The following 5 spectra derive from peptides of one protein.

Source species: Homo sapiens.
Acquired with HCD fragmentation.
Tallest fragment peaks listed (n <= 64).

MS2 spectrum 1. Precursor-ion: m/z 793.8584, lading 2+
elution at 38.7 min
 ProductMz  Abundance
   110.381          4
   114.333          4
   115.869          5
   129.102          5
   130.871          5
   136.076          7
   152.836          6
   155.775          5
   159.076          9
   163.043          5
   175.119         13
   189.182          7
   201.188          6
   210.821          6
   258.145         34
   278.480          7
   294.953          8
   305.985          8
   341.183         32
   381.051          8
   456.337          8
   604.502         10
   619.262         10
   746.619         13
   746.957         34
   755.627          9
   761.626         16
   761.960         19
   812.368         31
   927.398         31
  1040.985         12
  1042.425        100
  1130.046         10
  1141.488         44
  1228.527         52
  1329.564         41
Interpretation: TGVTSVDDSNSYWR (prob. 99%)
Ion assignments:
ion	m/z
y8	1042.425
y10	1228.527
y9	1141.488
y11	1329.564
b3	258.145
b4-H2O	341.183
y7	927.398
y6	812.368
y1	175.119
b2	159.076
imm(Y)	136.076

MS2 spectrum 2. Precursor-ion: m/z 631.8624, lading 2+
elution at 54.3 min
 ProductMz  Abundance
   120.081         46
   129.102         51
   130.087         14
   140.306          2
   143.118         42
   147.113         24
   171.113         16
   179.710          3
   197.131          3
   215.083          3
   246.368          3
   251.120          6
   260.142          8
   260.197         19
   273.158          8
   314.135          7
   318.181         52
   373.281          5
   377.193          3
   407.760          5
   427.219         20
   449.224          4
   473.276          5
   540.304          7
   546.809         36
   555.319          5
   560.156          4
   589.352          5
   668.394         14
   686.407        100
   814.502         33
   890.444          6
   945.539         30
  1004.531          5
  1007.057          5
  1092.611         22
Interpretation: GIFMKPSELLK (prob. 99%)
Ion assignments:
ion	m/z
y6	686.407
b3	318.181
y1-H2O	129.102
imm(F)	120.081
a2	143.118
y9++	546.809
y7	814.502
y8	945.539
y1	147.113
y9	1092.611
int(PSEL)	427.219
y2	260.197
b2	171.113
y1-NH3	130.087
y6-H2O	668.394
int(MK)	260.142
int(PSE)	314.135
int(PSELL)	540.304
b8	890.444
y5	589.352
y3	373.281
y8++	473.276
b4	449.224

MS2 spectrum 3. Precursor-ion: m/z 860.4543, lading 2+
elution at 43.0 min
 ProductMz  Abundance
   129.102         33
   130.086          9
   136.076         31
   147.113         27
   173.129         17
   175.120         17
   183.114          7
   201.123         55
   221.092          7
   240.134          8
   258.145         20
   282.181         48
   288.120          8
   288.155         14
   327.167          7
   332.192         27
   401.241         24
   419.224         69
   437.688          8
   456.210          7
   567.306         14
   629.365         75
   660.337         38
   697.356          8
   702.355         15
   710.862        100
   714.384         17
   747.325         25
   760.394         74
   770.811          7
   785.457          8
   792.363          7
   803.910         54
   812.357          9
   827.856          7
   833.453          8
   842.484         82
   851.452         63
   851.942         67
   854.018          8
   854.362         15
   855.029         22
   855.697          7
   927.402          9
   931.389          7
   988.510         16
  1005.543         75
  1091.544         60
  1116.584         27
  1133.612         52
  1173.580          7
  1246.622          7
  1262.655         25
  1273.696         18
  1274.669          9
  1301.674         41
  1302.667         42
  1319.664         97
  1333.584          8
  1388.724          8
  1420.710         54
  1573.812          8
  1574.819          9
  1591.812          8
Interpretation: LSVTGEQYGRPISGQK (prob. 99%)
Ion assignments:
ion	m/z
y13++	710.862
y12	1319.664
y8	842.484
y6	629.365
y9	1005.543
y14++	760.394
y4	419.224
precursor-NH3++	851.942
precursor-H2O++	851.452
b10	1091.544
b2	201.123
y13	1420.710
y15++	803.910
y10	1133.612
b3-H2O	282.181
b12 isotope	1302.667
b12	1301.674
y12++	660.337
y1-H2O	129.102
imm(Y)	136.076
y1	147.113
y10-NH3	1116.584
y3	332.192
y11	1262.655
b4	401.241
y2-NH3	258.145
a12	1273.696
a2	173.129
y9-NH3	988.510
y13-NH3++	702.355
y10++	567.306
int(SVT)	288.155
y1-NH3	130.086
b15 isotope	1574.819
y7	785.457
b7-H2O	697.356
int(TGE)	288.120
b15	1573.812
b13	1388.724
b2-H2O	183.114
int(YG)	221.092

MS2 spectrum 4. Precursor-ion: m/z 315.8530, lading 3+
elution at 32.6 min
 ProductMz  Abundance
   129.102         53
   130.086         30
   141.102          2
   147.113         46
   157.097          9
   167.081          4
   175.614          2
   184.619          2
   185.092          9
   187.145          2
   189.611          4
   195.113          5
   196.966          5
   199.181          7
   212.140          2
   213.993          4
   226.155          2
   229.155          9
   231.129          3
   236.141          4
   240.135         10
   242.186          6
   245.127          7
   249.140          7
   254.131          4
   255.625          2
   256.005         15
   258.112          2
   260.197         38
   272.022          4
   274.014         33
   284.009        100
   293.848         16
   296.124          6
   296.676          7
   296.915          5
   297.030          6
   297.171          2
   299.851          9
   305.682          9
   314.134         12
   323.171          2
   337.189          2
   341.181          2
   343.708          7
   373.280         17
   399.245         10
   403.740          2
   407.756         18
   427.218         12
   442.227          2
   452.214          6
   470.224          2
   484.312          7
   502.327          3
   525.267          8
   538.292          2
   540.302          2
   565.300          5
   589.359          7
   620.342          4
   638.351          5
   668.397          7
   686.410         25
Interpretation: MKPSELLK (prob. 99%)
Ion assignments:
ion	m/z
y1-H2O	129.102
y1	147.113
y2	260.197
y1-NH3	130.086
y6	686.410
y7++	407.756
y3	373.280
int(PSE)	314.134
int(PSEL)	427.218
y7-NH3++	399.245
y6-H2O	668.397
y6++	343.708
y5	589.359
y4-H2O	484.312
y2-H2O	242.186
int(PSE-H2O)	296.124
y4	502.327
int(PSELL)	540.302
y3++	187.145
int(KPSE)	442.227

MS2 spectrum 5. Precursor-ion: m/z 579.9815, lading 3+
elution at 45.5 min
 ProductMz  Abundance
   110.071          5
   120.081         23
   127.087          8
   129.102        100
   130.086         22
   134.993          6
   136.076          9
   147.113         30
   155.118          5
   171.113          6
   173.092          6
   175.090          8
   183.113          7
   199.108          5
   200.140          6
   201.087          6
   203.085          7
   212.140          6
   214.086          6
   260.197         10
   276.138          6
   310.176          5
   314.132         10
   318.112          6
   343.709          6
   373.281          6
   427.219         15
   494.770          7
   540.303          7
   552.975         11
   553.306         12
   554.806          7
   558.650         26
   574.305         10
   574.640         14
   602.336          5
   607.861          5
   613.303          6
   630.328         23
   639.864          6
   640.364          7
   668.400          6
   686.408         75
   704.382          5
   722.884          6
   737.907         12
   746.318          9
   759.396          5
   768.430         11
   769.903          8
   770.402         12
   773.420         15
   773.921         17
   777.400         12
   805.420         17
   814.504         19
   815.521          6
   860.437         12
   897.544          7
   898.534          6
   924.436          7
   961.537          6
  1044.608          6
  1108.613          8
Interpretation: KAMEGIFM(+15.99)KPSELLK (prob. 99%)
Ion assignments:
ion	m/z
y1-H2O	129.102
y6	686.408
y1	147.113
precursor-CH4SO+++	558.650
imm(F)	120.081
b6	630.328
y1-NH3	130.086
y7	814.504
y14++	805.420
y14-CH4SO++ isotope	773.921
y14-CH4SO++	773.420
int(PSEL)	427.219
precursor-NH3+++ isotope	574.640
y13++ isotope	770.402
y13-CH4SO++	737.907
b8-CH4SO	860.437
b7	777.400
y2	260.197
precursor-NH3+++	574.305
y9	1108.613
y13++	769.903
int(AM-CO)	175.090
b2-NH3	183.113
b8	924.436
y9++	554.806
int(PSELL)	540.303
int(AM)	203.085
y11++ isotope	640.364
y8-CH4SO	897.544
y11++	639.864
y3	373.281
int(M(+15.99)K)	276.138
b6-NH3	613.303
y6++	343.709
int(GI)	171.113
y9-CH4SO	1044.608
int(MEG)	318.112
y8	961.537
b2	200.140
y6-H2O	668.400
y11-CH4SO++	607.861
y12++	704.382
a6	602.336

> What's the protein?
Stromal cell-derived factor 2 (SDF2, Q99470).

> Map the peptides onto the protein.
TGVTSVDDSNSYWR (58-71), LSVTGEQYGRPISGQK (159-174), KAMEGIFMKPSELLK (189-203), GIFMKPSELLK (193-203), MKPSELLK (196-203).

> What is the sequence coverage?
45 of 211 residues covered (21%).